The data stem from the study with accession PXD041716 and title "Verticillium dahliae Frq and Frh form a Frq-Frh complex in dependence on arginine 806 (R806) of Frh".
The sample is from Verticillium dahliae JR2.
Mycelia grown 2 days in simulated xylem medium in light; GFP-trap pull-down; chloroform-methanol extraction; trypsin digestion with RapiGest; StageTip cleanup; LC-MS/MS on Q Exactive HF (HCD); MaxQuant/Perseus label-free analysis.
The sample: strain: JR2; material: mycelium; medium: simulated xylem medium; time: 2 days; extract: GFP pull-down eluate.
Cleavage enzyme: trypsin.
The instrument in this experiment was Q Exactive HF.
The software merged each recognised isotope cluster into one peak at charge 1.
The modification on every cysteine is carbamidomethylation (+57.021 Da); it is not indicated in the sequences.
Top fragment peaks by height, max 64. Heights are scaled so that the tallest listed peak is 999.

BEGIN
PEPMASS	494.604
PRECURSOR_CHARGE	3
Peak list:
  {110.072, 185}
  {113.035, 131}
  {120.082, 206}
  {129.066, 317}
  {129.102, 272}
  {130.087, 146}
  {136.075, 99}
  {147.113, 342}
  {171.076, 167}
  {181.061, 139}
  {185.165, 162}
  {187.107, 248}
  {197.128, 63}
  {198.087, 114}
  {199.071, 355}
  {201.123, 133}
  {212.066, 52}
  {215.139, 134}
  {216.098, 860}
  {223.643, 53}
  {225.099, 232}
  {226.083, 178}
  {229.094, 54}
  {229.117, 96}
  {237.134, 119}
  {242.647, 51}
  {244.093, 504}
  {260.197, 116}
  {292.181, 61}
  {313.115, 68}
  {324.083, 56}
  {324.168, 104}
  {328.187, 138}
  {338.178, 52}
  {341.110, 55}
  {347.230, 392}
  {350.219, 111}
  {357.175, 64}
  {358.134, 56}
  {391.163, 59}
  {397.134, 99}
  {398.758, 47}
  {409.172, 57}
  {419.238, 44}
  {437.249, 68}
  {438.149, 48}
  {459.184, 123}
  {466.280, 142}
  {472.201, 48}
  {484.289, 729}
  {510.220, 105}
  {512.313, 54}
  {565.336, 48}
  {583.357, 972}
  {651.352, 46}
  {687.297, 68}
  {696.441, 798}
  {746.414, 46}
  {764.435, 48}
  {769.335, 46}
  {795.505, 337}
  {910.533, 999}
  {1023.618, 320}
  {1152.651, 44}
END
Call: TNNEIDVIVHSLK [0.99]
Modified residues: none
Backbone bonds with an ion: 11 of 12
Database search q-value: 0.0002
Protein: Porphobilinogen deaminase (BJF96_g6748, A0A2J8BZ59)
Position in protein: 86-98
Protein's organism: Verticillium dahliae
Order not fixed by the main ion series: T1-N2
Identified fragments:
910.533	y8
583.357	y5
216.098	b2
696.441	y6
484.289	y4
244.093	int. NE
347.230	y3
199.071	b2-NH3
147.113	y1
795.505	y7
1023.618	y9
129.102	y1-H2O
225.099	int. HS
110.072	imm. H
226.083	int. NE-H2O
130.087	y1-NH3
466.280	y4-H2O
328.187	int. IDV
201.123	int. SL
459.184	b4
237.134	int. VH
260.197	y2
198.087	b2-H2O
350.219	int. IVH
324.168	int. VHS
229.117	int. ID
687.297	b6
313.115	b3-NH3
437.249	int. IVHS
357.175	int. NEI
292.181	y5 2+
358.134	int. NNE
512.313	y9 2+
229.094	int. NN
242.647	y4 2+
472.201	int. NEID
769.335	b7-NH3
1152.651	y10